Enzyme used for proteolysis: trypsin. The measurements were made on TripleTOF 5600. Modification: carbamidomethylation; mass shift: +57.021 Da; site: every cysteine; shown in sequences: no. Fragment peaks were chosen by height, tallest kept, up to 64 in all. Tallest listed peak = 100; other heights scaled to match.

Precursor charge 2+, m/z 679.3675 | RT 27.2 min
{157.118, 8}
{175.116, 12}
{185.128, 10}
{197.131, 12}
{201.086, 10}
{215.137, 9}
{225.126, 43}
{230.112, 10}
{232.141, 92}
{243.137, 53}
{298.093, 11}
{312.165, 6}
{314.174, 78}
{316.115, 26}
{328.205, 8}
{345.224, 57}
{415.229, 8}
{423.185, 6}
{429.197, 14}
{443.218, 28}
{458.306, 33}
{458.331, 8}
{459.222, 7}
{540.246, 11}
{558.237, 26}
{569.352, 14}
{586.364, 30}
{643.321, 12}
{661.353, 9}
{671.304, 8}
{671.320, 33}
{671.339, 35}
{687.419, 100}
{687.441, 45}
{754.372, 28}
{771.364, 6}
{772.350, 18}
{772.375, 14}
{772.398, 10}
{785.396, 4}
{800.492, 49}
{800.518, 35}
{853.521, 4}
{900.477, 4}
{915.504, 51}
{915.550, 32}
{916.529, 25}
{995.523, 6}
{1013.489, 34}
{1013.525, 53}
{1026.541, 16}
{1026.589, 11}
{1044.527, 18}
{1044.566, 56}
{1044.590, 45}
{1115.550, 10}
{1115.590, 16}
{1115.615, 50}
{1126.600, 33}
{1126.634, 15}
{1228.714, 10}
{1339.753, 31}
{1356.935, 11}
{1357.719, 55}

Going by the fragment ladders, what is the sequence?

A neutral mass of 1356.720 Da follows from the precursor at m/z 679.3675 with charge 2+.

For the y series, read from the C-terminus and start from water plus a proton (19.018):
y1 175.116: +156.098 = R
y2 232.141: +57.025 = G
y3 345.224: +113.083 = L/I
y4 458.306: +113.082 = L/I
y5 586.364: +128.058 = Q
y6 687.419: +101.055 = T
y7 800.492: +113.073 = L/I
y9 1044.566: +244.074 = a gap that may be D + E, or M(+15.99) + P (this step gives no order)
y10 1115.615: +71.049 = A
y11 1228.714: +113.099 = L/I
Difference between MH+ and the last y ion: 129.01 = an open gap

We read the b series from the N-terminus, starting from a proton (1.007):
b2 243.137: +242.130 = a gap that may be E + L/I, or K + N (this step gives no order)
b3 314.174: +71.037 = A
b4 443.218: +129.044 = E
b5 558.237: +115.019 = D
b6 671.320: +113.083 = L/I
b7 772.375: +101.055 = T
b9 1013.525: +241.150 = a gap that may be L/I + Q (this step gives no order)
b10 1126.600: +113.075 = L/I
Step from the last b ion to MH+ less water: 213.12 = a gap that may be G + R, or N + V (this step gives no order)

Putting the steps together: [129.01 Da]LAEDLTQLLGR. This is not a full sequence. I and L are not distinguished.

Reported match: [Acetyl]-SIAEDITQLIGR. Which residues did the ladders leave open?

129.01 = [Acetyl]-S (calculated 129.043)
The peptide's calculated mass is 1356.725 Da.

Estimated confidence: 99%
Identified fragments: 175.116 (y1 +R); 232.141 (y2 +G); 345.224 (y3 +I); 458.306 (y4 +L); 586.364 (y5 +Q); 687.419 (y6 +T); 800.492 (y7 +I); 1044.566 (y9 +ED); 1115.615 (y10 +A); 1228.714 (y11 +I); 243.137 (b2 +[Acetyl]-SI); 314.174 (b3 +A); 443.218 (b4 +E); 558.237 (b5 +D); 671.320 (b6 +I); 772.375 (b7 +T); 1013.525 (b9 +QL); 1126.600 (b10 +I); 1026.541 (y9-18); 225.126 (b2-18); 754.372 (b7-18); 995.523 (b9-18); 215.137 (a2); 185.128 (IA internal); 201.086 (AE internal); 230.112 (TQ internal); 316.115 (AED internal); 429.197 (IAED internal)